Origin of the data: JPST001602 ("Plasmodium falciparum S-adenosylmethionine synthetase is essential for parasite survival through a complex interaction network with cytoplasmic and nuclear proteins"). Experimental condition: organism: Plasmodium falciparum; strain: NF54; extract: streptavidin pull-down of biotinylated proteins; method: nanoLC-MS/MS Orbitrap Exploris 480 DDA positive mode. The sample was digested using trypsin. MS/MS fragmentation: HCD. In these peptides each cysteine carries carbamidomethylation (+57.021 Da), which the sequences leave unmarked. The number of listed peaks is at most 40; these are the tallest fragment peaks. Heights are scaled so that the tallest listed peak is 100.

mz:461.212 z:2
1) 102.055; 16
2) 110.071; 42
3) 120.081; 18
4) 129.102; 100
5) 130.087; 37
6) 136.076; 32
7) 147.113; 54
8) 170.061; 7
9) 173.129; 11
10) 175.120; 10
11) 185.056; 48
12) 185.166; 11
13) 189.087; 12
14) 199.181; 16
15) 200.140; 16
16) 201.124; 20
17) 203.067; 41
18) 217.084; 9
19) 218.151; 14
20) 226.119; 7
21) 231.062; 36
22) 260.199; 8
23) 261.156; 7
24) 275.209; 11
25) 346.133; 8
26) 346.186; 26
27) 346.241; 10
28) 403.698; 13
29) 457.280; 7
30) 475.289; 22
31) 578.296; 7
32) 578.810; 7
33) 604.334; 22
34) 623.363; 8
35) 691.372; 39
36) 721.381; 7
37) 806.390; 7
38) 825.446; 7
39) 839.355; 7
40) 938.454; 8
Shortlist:
  DDSEEAKK, firm, 99%
PTMs: none
Calculated monoisotopic mass: 920.4087 Da
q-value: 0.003
Termini: one end was not made by the enzyme
Residues the ladder does not order: none
Ion assignments: imm(E) at 102.055, y1-H2O at 129.102, y1-NH3 at 130.087, y1 at 147.113, int SE-CO at 189.087, int AK at 200.140, a2 at 203.067, int SE at 217.084, b2 at 231.062, y2 at 275.209, y6++ at 346.186, y3 at 346.241, y7++ at 403.698, y4-H2O at 457.280, y4 at 475.289, y5 at 604.334, y6 at 691.372, y7 at 806.390